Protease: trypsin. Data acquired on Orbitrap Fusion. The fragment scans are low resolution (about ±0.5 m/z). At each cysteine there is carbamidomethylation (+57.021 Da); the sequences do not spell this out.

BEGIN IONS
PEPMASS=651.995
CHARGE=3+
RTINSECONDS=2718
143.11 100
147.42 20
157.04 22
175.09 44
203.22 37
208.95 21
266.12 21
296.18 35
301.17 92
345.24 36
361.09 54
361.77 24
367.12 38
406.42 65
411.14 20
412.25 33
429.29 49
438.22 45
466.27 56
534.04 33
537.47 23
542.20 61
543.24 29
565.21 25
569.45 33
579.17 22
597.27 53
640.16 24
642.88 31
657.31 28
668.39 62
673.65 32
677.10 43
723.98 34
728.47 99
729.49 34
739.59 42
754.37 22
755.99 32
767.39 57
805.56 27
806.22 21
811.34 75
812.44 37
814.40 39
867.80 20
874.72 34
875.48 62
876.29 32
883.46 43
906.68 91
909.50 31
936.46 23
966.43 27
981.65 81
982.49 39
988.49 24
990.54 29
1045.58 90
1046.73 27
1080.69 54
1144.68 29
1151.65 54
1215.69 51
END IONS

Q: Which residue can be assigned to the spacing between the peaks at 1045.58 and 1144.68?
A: The gap comes to 99.10. The residue that fits is valine (V), residue mass 99.07.

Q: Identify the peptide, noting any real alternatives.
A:
#1 AASDVTGHAVGIM(+15.99)ADLQGPK - 99%

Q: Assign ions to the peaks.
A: 143.11 b2; 301.17 y3; 345.24 b4; 429.29 y4; 537.47 y16^3; 657.31 y6; 677.10 y13^2; 728.47 y7; 729.49 y7 13C; 754.37 b16-18^2; 755.99 y15^2; 805.56 y16^2; 875.48 y8; 876.29 y8 13C; 906.68 y18^2; 909.50 b10; 966.43 b11; 988.49 y9; 1045.58 y10; 1046.73 y10 13C; 1144.68 y11; 1215.69 y12

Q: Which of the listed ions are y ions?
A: y3, y4, y6, y7, y8, y9, y10, y11, y12, y13, y15, y16 and y18.